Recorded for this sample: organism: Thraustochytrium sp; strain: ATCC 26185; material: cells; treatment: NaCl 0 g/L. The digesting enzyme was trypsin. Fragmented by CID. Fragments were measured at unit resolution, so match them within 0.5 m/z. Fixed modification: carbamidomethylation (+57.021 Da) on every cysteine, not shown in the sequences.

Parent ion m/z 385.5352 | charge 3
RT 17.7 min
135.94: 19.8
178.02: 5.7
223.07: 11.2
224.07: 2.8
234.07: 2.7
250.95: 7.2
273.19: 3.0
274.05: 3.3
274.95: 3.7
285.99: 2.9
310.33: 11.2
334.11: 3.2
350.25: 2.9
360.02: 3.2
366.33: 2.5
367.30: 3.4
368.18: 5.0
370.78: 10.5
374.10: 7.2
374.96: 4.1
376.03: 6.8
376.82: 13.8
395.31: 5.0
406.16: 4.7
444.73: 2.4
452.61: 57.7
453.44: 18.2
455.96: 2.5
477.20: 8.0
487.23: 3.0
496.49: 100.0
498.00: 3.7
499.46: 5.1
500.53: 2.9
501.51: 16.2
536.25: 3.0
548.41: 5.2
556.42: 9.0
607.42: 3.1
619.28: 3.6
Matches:
1. YSDAVAAAMKK | 0.99
Modified residues: none
Chemical formula: C50H83N13O16S
Theoretical neutral mass: 1153.5801 Da
Error: +3.1 ppm
Intensity explained: 59%
Bonds covered: 6 of 10
Precursor neutral mass: 1153.584 Da
Order not fixed by the main ion series: A4-V5, M9-K11
Interpreted peaks: y10 2+ at 496.49; y9 2+ at 452.61; imm Y at 135.94; y6 2+ at 310.33; a2 at 223.07; y4 at 477.20; b2 at 250.95; y8 2+ at 395.31; y3 at 406.16; y6 at 619.28; b5 at 536.25